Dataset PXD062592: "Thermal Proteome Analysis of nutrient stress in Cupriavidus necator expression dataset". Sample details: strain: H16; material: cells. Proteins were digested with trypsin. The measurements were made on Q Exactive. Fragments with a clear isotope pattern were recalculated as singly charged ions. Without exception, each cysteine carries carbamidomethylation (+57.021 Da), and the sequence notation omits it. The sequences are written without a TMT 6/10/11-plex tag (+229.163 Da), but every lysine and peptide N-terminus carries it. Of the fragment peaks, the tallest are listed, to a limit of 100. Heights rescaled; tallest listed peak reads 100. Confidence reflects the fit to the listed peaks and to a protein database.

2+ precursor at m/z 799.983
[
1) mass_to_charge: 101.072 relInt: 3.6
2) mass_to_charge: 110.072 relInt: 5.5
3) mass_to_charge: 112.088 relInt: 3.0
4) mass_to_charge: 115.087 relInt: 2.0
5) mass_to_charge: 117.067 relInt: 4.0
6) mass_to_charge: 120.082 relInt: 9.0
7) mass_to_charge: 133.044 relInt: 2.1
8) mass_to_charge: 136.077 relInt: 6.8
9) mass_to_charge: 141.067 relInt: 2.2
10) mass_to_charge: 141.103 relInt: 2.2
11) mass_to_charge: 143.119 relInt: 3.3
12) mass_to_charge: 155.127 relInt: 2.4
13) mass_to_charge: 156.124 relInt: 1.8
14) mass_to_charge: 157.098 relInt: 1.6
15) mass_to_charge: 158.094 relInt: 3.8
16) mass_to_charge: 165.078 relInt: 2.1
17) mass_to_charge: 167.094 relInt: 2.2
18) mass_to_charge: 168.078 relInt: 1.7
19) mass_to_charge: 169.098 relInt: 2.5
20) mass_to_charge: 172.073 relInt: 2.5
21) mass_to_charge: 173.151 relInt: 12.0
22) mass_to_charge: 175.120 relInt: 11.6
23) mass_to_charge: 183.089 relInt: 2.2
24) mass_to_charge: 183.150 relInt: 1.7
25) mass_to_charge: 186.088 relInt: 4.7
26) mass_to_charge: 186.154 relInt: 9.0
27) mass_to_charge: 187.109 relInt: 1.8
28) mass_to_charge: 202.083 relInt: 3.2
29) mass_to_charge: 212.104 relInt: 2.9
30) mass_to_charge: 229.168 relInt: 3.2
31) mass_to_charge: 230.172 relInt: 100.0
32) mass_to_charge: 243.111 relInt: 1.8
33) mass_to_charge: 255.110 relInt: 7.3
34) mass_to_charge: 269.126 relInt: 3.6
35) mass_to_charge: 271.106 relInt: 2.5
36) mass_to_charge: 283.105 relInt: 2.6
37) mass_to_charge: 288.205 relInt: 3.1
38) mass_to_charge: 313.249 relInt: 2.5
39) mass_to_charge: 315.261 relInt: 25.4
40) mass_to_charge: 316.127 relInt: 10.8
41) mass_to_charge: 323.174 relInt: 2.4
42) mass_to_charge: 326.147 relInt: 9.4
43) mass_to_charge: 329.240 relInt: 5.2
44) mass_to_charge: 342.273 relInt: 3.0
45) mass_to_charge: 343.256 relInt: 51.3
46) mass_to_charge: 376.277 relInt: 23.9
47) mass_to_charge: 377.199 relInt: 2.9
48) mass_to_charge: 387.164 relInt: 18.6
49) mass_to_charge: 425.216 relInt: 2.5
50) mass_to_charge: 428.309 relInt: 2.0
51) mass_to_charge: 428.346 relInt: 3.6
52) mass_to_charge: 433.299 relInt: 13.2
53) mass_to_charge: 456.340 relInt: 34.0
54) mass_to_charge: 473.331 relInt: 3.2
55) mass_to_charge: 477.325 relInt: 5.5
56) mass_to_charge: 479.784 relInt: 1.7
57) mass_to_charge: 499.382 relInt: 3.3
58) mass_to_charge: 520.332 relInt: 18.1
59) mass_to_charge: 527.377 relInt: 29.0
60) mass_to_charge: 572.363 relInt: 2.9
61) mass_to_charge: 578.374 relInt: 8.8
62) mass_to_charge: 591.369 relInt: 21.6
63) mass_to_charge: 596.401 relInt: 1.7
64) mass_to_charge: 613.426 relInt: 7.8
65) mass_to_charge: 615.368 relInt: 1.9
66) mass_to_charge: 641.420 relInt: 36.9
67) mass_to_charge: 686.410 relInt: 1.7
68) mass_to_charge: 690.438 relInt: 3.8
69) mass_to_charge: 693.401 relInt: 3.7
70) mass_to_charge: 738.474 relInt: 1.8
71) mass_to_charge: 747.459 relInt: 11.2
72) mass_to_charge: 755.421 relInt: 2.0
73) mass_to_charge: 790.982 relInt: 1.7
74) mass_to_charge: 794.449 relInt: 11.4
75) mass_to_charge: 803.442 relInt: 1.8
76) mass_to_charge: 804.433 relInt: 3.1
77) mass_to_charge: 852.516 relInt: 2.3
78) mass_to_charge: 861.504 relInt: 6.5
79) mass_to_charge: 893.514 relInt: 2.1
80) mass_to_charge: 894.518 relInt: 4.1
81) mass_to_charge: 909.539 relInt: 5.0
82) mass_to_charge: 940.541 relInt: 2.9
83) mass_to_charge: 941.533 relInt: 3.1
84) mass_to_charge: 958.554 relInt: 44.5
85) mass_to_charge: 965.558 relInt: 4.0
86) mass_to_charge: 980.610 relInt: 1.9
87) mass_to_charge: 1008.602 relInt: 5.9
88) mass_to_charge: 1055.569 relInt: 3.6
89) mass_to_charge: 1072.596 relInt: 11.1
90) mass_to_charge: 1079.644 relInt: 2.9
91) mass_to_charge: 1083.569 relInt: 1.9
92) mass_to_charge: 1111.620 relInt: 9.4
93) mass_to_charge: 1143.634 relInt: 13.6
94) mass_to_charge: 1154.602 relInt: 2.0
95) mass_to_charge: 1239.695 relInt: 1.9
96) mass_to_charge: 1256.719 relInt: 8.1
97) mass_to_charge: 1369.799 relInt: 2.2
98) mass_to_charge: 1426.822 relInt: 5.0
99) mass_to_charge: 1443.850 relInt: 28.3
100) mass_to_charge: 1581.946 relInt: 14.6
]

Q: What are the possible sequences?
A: IIANPNGVASGK [near certain]

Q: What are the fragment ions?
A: y1 (376.277); y2 (433.299); y3 (520.332); y4 (591.369); y5 (690.438); y6 (747.459); y7 (861.504); y8 (958.554); y8++ (479.784); y9 (1072.596); y10 (1143.634); y11 (1256.719); b1 (343.256); b2 (456.340); b3 (527.377); b4 (641.420); b5 (738.474); b6 (852.516); b7 (909.539); b8 (1008.602); b9 (1079.644); y8-H2O (940.541); y8-NH3 (941.533); y9-NH3 (1055.569); y11-NH3 (1239.695); a1 (315.261); a2 (428.346); a3 (499.382); a4 (613.426); a8 (980.610); p-H2O++ (790.982); int GV (157.098); int AN-CO (158.094); int NG (172.073); int AN (186.088); int NP (212.104); int PNG (269.126); int NPN (326.147); whole tag (230.172)

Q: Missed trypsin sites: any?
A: No.

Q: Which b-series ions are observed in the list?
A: b1, b2, b3, b4, b5, b6, b7, b8 and b9.

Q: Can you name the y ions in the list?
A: y1, y2, y3, y4, y5, y6, y7, y8, y9, y10 and y11.